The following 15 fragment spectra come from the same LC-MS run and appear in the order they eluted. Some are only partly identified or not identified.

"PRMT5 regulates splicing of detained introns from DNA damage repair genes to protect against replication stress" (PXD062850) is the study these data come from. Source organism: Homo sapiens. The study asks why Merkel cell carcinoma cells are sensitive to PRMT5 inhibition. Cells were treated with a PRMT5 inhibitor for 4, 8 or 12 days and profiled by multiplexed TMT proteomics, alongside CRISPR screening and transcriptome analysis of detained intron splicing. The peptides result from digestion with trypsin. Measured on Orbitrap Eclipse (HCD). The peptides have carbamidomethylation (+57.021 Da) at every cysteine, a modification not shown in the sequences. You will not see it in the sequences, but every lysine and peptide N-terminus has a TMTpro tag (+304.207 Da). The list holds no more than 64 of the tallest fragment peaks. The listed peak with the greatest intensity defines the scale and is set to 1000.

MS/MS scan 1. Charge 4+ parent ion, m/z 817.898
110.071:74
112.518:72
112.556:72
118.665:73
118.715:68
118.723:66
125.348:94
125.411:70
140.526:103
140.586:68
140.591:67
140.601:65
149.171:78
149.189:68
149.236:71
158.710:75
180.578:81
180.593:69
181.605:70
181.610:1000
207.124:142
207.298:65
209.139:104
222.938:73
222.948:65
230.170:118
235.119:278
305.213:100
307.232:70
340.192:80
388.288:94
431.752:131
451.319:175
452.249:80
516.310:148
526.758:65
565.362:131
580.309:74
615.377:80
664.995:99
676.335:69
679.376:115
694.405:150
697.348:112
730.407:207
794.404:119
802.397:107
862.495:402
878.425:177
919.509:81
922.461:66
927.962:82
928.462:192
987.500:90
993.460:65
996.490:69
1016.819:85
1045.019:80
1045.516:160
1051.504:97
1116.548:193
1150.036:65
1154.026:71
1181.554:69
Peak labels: 862.495: y5, 730.407: b4-CH4SO, 1116.548: b7-CH4SO, 878.425: y12^2+, 451.319: y1, 1045.516: y15^2+ M+1, 694.405: y3, 516.310: b2-CH4SO, 565.362: y2, 431.752: y5^2+, 794.404: b4, 679.376: b3, 305.213: whole tag, 1051.504: b6, 987.500: b6-CH4SO, 927.962: y13^2+, 452.249: b1, 615.377: b3-CH4SO, 1045.019: y15^2+, 110.071: H immonium, 580.309: b2, 996.490: y14^2+, 922.461: b5
Putative peptide: M[+15.9949]QVDQEEPHVEEQQQQTPAENK, carrying a sodium ion in place of a proton (+21.982 Da) at an undetermined site
P(correct): 90%
Other candidates: none
Protein: Heat shock 70 kDa protein 4 (HSPA4, P34932) | Precursor neutral mass: 3267.563 Da

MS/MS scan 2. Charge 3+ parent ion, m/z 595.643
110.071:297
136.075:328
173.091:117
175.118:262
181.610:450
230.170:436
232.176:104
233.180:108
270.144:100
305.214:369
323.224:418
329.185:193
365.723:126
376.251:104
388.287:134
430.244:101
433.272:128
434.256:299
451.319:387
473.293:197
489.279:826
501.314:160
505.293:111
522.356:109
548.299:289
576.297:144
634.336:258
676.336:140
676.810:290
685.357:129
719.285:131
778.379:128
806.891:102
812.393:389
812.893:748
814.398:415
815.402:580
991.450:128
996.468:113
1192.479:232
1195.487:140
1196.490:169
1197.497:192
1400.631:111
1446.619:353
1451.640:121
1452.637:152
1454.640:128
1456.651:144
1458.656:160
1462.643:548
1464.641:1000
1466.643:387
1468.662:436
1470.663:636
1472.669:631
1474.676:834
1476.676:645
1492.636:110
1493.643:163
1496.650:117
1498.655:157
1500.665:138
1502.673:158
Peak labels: 451.319: y1, 305.214: whole tag, 136.075: Y immonium, 434.256: b1, 634.336: b3, 576.297: y7^2+, 676.336: y9^2+, 505.293: b2, 522.356: y2, 430.244: y5^2+
Putative peptide: EAEYEESVAK + a sodium ion in place of a proton (+21.982 Da) (site open)
P(correct): 40%
Other candidates: none
Precursor neutral mass: 1783.907 Da

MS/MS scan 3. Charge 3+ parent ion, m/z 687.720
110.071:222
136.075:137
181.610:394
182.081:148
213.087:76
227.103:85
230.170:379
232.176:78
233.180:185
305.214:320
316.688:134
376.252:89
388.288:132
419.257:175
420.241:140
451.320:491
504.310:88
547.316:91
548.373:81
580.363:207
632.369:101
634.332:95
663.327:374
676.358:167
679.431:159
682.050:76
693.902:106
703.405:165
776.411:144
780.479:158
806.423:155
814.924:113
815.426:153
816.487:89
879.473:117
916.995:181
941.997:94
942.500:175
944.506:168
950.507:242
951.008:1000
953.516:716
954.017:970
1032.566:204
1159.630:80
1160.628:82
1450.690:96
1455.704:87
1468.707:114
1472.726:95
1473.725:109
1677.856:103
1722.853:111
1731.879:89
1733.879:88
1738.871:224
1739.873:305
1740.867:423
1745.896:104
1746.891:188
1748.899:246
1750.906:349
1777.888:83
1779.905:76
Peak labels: 451.320: y1, 305.214: whole tag, 419.257: b1, 676.358: b3, 547.316: b2, 1160.628: y7 M+1, 1159.630: y7, 682.050: prec-NH3^3+
Putative peptide: NQELLQSQLTEK with a sodium ion in place of a proton (+21.982 Da); the site is not settled
P(correct): 40%
Other candidates: none
Precursor neutral mass: 2060.138 Da

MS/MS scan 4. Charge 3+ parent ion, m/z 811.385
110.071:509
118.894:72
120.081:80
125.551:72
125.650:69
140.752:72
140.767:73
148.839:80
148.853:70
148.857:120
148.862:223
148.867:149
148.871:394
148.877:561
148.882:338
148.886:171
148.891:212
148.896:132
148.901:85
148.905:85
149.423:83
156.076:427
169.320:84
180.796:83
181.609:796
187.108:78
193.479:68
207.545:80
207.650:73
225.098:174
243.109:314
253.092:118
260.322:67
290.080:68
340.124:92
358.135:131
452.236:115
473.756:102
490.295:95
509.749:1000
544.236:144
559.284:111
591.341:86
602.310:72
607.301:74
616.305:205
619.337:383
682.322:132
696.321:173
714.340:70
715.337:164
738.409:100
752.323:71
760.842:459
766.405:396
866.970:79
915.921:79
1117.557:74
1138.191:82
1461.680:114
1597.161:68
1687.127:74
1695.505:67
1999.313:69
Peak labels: 509.749: b6^2+, 110.071: H immonium, 760.842: b10^2+, 156.076: y1, 766.405: b4, 619.337: b3, 243.109: y2, 616.305: b8^2+, 225.098: y2-H2O, 696.321: b9^2+, 544.236: y5, 358.135: y3, 253.092: HD internal, 452.236: b5^2+, 559.284: b7^2+, 738.409: a4, 490.295: b2, 340.124: y3-H2O, 591.341: a3, 120.081: F immonium, 187.108: VS internal, 607.301: b8-H2O^2+, 1117.557: b7, 602.310: b3-NH3, 752.323: b10-NH3^2+, 714.340: y7, 290.080: CE internal
Putative peptide: ANEFHDVNCEVVAVSVDSH
P(correct): 99%
Other candidates: none
Modifications: only the fixed ones | Elemental formula: C97[13C]7H159N27[15N]2O36S | Protein: Thioredoxin-dependent peroxide reductase, mitochondrial (PRDX3, P30048) | Precursor neutral mass: 2431.133 Da | Order not fixed by the main ion series: A1-N2, A13-V14, S15-V16

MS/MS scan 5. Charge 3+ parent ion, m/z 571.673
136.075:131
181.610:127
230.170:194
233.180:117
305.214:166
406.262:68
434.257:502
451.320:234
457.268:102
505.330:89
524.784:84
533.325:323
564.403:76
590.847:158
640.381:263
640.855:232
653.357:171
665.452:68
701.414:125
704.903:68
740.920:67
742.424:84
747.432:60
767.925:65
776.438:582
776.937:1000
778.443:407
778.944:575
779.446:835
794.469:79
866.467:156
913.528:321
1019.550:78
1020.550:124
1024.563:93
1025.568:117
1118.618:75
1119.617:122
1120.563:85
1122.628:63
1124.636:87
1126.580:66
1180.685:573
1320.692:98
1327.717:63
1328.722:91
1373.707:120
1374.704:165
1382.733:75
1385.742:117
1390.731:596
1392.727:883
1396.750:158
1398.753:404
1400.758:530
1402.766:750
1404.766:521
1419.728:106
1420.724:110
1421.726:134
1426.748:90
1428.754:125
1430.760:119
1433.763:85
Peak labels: 1180.685: y8, 434.257: b1, 533.325: b2, 913.528: y5, 640.381: y9^2+, 451.320: y1, 305.214: whole tag, 590.847: y8^2+, 701.414: b4, 457.268: y5^2+, 505.330: a2, 564.403: y2, 665.452: y3, 406.262: a1
Putative peptide: EVPAVPETLK with a sodium ion in place of a proton (+21.982 Da) (unlocalised)
P(correct): 90%
Other candidates: none
Protein: Large ribosomal subunit protein uL30 (RPL7, P18124) | Precursor neutral mass: 1711.997 Da

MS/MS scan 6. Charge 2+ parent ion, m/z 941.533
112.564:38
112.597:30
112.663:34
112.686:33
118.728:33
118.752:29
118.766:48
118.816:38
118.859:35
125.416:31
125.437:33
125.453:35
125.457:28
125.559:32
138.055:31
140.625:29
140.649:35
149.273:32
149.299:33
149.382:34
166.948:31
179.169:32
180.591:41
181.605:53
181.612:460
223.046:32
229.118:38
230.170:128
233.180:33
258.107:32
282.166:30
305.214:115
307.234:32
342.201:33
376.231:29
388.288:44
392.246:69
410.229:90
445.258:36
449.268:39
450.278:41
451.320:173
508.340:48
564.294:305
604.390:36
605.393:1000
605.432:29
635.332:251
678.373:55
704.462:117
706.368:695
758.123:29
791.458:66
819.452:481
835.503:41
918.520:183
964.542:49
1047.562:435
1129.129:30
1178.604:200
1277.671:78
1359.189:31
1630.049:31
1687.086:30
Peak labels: 605.393: y3, 706.368: b5, 819.452: b6, 1047.562: b8, 564.294: b3, 635.332: b4, 1178.604: b9, 918.520: b7, 451.320: y1, 704.462: y4, 305.214: whole tag, 1277.671: b10, 392.246: b1, 791.458: a6, 678.373: a5, 964.542: y6, 508.340: y2, 835.503: y5, 449.268: b2, 229.118: VE internal, 342.201: IVE internal, 258.107: DAA internal
Putative peptide: SGDAAIVEMVPGK
P(correct): 99%
Other candidates: none
Modifications: only the fixed ones | Elemental formula: C70[13C]14H142N16[15N]4O25S | Protein: Elongation factor 1-alpha 2 (EEF1A2, Q05639) | Precursor neutral mass: 1881.051 Da | Order not fixed by the main ion series: none

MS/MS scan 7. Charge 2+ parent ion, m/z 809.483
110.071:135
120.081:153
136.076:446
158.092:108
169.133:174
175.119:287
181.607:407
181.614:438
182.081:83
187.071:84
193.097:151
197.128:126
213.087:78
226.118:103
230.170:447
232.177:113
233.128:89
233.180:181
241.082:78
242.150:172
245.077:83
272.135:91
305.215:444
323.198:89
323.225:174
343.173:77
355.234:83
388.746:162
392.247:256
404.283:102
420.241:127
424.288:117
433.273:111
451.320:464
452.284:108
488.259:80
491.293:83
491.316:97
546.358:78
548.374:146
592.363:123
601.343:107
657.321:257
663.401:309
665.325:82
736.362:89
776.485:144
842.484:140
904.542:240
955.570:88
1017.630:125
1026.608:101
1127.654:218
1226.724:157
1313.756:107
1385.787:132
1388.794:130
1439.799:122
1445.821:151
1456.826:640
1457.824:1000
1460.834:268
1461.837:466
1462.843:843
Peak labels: 305.215: whole tag, 663.401: b4, 175.119: y1, 392.247: b1, 904.542: b6, 1127.654: y10, 1226.724: y11, 776.485: b5, 842.484: y7, 1017.630: b7, 592.363: b3, 158.092: y1-NH3, 601.343: y5, 1026.608: y9, 491.316: b2, 272.135: y2-NH3, 955.570: y8, 355.234: LQL internal, 488.259: y4, 343.173: y3-NH3
Putative peptide: SVTALQLLQANR
P(correct): 99%
Other candidates: none
Modifications: only the fixed ones | Elemental formula: C64[13C]7H125N19[15N]2O21 | Protein: Synaptic vesicle membrane protein VAT-1 homolog (VAT1, Q99536) | Precursor neutral mass: 1616.951 Da | Order not fixed by the main ion series: Q9-N11

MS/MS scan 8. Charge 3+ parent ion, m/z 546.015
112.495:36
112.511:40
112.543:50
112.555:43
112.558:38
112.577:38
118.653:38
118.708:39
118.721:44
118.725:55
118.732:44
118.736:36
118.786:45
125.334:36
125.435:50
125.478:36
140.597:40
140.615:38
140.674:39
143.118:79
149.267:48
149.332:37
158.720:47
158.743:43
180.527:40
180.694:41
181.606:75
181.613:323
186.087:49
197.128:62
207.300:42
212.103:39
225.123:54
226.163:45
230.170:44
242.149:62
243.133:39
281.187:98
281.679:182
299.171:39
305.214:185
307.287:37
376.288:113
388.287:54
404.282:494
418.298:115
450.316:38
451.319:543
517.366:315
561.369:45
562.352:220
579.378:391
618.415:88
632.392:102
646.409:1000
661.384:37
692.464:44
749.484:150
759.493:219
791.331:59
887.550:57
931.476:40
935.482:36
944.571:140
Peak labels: 646.409: b3, 451.319: y1, 404.282: b1, 579.378: y2, 517.366: b2, 562.352: y2-NH3, 759.493: b4, 305.214: whole tag, 281.679: y2-NH3^2+, 749.484: y4, 944.571: b6, 376.288: a1, 618.415: a3, 242.149: LQ internal, 887.550: b5, 225.123: LE-H2O internal, 186.087: QG internal, 561.369: y2-H2O, 226.163: y1^2+, 692.464: y3, 243.133: LE internal, 299.171: LQG internal
Putative peptide: VLELQGLQK
P(correct): 99%
Other candidates: none
Modifications: only the fixed ones | Elemental formula: C62[13C]14H132N14[15N]4O20 | Protein: Neutral alpha-glucosidase AB (GANAB, Q14697) | Precursor neutral mass: 1635.023 Da | Order not fixed by the main ion series: none

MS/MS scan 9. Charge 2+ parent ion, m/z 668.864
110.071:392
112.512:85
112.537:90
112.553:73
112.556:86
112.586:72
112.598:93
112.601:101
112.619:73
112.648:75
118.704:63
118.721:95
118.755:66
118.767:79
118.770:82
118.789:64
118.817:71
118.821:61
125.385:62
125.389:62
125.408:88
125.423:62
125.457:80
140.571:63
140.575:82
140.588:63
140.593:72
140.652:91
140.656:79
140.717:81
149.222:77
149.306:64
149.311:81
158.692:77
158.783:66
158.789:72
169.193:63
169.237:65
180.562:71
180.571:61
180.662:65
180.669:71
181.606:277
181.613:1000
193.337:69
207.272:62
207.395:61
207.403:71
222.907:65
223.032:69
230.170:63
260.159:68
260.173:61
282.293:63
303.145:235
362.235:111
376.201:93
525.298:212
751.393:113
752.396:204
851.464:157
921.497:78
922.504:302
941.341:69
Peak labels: 110.071: H immonium, 303.145: y2, 525.298: b2, 751.393: b4, 362.235: b1, 921.497: b6
Putative peptide: GYPEVALHF
P(correct): 70%
Other candidates: none
Precursor neutral mass: 1335.713 Da

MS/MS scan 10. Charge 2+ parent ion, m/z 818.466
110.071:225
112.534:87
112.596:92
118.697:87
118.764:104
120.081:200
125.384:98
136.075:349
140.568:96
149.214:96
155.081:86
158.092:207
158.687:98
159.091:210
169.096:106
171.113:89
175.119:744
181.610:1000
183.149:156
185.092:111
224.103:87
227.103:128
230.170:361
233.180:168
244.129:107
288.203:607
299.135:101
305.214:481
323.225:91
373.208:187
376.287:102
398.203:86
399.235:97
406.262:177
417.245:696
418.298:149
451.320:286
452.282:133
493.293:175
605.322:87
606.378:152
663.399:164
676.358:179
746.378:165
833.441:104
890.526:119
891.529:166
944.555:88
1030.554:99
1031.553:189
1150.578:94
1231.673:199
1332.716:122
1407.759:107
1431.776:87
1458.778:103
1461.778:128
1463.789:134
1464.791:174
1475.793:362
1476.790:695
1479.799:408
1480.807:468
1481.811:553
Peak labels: 175.119: y1, 417.245: y3, 288.203: y2, 305.214: whole tag, 158.092: y1-NH3, 406.262: b1, 493.293: b2, 663.399: b4, 606.378: b3, 890.526: b7, 1030.554: y10, 399.235: y3-H2O
Putative peptide: TSIGLGGLTDELR
P(correct): 99%
Other candidates: none
Modifications: only the fixed ones | Elemental formula: C64[13C]7H123N17[15N]2O24 | Protein: Pre-mRNA-splicing factor CWC22 homolog (CWC22, Q9HCG8) | Precursor neutral mass: 1634.917 Da | Order not fixed by the main ion series: L5-G7, L8-D10

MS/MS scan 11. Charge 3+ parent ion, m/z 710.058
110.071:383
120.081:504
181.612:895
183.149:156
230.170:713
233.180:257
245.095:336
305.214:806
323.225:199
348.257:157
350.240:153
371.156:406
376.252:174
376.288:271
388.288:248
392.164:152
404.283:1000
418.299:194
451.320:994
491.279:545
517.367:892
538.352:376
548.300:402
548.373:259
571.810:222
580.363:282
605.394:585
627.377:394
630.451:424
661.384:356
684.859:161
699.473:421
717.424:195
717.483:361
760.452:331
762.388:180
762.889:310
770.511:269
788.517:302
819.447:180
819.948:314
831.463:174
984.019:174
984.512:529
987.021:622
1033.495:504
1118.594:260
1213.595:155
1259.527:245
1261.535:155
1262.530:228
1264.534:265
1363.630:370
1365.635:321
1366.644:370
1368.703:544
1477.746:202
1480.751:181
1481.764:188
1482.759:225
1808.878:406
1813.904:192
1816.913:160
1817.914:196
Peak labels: 451.320: y1, 305.214: whole tag, 605.394: y3, 491.279: b2, 1368.703: y9, 548.300: b3, 661.384: b4, 760.452: b5, 819.948: y12^2+ M+1, 548.373: y2, 571.810: y7^2+, 819.447: y12^2+, 376.252: b1, 684.859: y9^2+, 348.257: a1
Putative peptide: ADGIVPETWIDGPK, carrying a sodium ion in place of a proton (+21.982 Da) at an undetermined site
P(correct): 90%
Other candidates: none
Protein: Large ribosomal subunit protein uL24m (MRPL24, Q96A35) | Precursor neutral mass: 2127.152 Da

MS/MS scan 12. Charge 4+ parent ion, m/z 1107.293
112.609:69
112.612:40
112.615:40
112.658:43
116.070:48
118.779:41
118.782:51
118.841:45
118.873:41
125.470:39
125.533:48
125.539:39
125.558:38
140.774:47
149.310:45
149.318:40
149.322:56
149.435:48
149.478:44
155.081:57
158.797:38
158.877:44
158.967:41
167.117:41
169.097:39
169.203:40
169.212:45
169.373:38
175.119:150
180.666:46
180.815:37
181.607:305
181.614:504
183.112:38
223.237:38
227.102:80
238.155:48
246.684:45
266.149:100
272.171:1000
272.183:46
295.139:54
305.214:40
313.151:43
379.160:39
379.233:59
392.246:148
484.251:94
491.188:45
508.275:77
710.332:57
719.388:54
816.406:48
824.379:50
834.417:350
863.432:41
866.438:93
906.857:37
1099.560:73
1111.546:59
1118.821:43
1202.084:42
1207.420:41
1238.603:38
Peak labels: 272.171: y2, 834.417: b5, 175.119: y1, 392.246: b1, 266.149: PPA internal, 484.251: y4, 508.275: PPALE internal, 1099.560: b8, 379.233: PPAL internal, 719.388: b4, 295.139: PSQ-H2O internal, 816.406: b5-H2O, 313.151: PSQ internal, 305.214: whole tag, 1238.603: y11
Putative peptide: SPETDPPAPPALESDNPSQPETSLPGISAQPVSDLDPDPR isolated at M+1
P(correct): 40%
Other candidates: SPETDPPAPPALESDN[+0.9840]PSQPETSLPGISAQPVSDLDPDPR (15%)
Precursor neutral mass: 4425.143 Da (M+1 peak)

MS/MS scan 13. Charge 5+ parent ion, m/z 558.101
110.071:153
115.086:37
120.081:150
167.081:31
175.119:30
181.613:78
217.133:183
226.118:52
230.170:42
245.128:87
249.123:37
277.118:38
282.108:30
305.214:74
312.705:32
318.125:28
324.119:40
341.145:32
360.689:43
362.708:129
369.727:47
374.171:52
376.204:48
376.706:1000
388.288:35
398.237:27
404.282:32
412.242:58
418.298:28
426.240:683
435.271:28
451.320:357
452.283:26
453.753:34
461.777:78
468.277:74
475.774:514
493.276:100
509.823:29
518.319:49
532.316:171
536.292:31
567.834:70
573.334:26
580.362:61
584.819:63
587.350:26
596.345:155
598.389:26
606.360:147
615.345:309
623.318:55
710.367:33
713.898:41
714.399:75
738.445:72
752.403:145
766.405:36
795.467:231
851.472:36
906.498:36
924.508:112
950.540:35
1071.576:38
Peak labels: 376.706: b3^2+, 426.240: b4^2+, 475.774: b5^2+, 451.320: y1, 615.345: b2, 795.467: y5, 217.133: PF-CO internal, 532.316: b6^2+, 596.345: b8^2+, 110.071: H immonium, 120.081: F immonium, 752.403: b3, 924.508: y6, 245.128: PF internal, 468.277: b1, 305.214: whole tag, 738.445: y4, 567.834: b7^2+, 584.819: y8^2+, 374.171: PFE internal, 226.118: PQ internal, 369.727: y4^2+, 1071.576: y7, 277.118: FE internal, 249.123: FE-CO internal, 851.472: b4, 906.498: y6-H2O, 950.540: b5, 453.753: y6-H2O^2+, 341.145: PQD internal, 536.292: y7^2+, 398.237: y5^2+, 587.350: a2, 598.389: y2
Putative peptide: YFHVVIAGPQDSPFEGGT[-18.0106]FK
P(correct): 85%
Other candidates: none
Modifications: dehydration on T18 | Elemental formula: C120[13C]14H194N26[15N]4O34 | Protein: Ubiquitin-conjugating enzyme E2 N (UBE2N, P61088) | Precursor neutral mass: 2785.469 Da | Order not fixed by the main ion series: P9-S12, G17-T18

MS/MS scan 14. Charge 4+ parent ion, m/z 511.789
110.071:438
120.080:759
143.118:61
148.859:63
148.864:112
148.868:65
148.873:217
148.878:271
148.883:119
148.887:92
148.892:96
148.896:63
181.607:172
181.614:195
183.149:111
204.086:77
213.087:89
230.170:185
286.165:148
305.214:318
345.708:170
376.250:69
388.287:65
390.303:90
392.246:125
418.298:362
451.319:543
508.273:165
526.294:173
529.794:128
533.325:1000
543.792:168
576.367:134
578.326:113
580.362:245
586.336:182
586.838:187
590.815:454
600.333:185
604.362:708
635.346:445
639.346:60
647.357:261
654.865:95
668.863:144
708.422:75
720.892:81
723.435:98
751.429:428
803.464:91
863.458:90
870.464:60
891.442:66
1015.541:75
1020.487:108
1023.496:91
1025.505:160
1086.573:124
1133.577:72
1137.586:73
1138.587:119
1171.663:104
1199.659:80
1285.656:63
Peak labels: 533.325: b2, 120.080: F immonium, 604.362: b3, 451.319: y1, 590.815: y7^2+, 110.071: H immonium, 751.429: b4, 418.298: b1, 305.214: whole tag, 647.357: y8^2+, 580.362: y2, 345.708: y3-H2O^2+, 668.863: b9^2+, 576.367: a3, 1086.573: b7, 1171.663: a8, 723.435: a4, 390.303: a1, 720.892: y9^2+, 1199.659: b8, 1015.541: b6, 708.422: y3
Putative peptide: LDAFIEALHQEK and a sodium ion in place of a proton (+21.982 Da), position not fixed by the fragments
P(correct): 90%
Other candidates: none
Protein: Dynamin-like GTPase OPA1, mitochondrial (OPA1, O60313) | Precursor neutral mass: 2043.127 Da

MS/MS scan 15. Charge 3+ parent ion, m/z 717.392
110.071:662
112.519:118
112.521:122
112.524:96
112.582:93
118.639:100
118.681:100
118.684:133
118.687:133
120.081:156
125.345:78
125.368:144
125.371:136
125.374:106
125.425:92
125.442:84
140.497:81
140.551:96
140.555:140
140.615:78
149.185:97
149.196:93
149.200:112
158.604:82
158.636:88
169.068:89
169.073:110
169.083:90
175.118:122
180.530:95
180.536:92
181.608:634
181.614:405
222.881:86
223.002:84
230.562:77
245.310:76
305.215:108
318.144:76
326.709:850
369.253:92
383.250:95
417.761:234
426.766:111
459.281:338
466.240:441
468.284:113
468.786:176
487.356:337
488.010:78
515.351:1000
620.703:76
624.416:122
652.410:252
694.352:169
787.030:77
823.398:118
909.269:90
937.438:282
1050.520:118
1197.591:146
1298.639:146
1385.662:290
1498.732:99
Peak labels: 515.351: b2, 326.709: b3^2+, 110.071: H immonium, 466.240: y4, 487.356: a2, 1385.662: y12, 937.438: y8, 652.410: b3, 417.761: b5-H2O^2+, 694.352: y6, 120.081: F immonium, 1197.591: y10, 1298.639: y11, 175.118: y1, 624.416: a3, 1050.520: y9, 823.398: y7, 468.284: b6-H2O^2+, 426.766: b5^2+, 305.215: whole tag, 383.250: b4^2+
Putative peptide: PLHISTFINELDSGFR
P(correct): 99%
Other candidates: none
Modifications: only the fixed ones | Elemental formula: C92[13C]7H153N23[15N]2O28 | Protein: Translin (TSN, Q15631) | Precursor neutral mass: 2149.154 Da | Order not fixed by the main ion series: P1-L2, L11-D12, S13-F15